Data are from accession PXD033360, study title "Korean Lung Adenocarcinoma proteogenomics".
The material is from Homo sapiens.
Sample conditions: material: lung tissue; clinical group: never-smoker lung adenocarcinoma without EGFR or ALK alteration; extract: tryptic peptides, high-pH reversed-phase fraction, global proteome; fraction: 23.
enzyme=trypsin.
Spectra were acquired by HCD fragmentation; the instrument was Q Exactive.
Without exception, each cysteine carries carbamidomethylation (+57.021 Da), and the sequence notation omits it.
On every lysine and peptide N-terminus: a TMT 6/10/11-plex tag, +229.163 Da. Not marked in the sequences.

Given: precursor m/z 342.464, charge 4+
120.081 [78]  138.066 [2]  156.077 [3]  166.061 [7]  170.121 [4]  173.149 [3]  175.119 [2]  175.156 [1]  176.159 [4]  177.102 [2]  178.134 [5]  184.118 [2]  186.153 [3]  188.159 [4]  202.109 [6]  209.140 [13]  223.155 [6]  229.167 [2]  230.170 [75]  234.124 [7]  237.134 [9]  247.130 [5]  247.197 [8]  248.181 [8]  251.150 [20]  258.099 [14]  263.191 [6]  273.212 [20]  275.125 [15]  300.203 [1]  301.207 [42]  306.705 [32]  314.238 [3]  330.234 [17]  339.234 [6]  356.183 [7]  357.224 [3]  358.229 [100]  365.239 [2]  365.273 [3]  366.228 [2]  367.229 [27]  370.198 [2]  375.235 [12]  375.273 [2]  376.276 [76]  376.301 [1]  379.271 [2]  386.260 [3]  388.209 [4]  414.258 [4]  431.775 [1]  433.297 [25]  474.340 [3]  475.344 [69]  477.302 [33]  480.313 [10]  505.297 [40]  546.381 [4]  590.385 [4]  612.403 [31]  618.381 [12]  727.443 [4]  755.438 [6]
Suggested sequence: AGFLHHVK (0.99)
Mods: only the fixed ones
Calculated mass: 1365.8287 Da
Share of listed intensity explained: 78%
Bond coverage: 7 of 7
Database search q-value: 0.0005
Organism: Homo sapiens
Precursor neutral mass: 1365.827 Da
Residues whose order the peaks leave open: none
Ion assignments:
ion	m/z
imm. F	120.081
internal HV-CO	209.140
internal LH-CO	223.155
whole tag	230.170
internal HV	237.134
internal HH-CO	247.130
internal LH	251.150
a1+	273.212
internal HH	275.125
b1+	301.207
y3++	306.705
a2+	330.234
b2+	358.229
y4++	375.235
y1+	376.276
internal LHH	388.209
y5++	431.775
y2+	475.344
a3+	477.302
b3+	505.297
a4+	590.385
y3+	612.403
b4+	618.381
a5+	727.443
b5+	755.438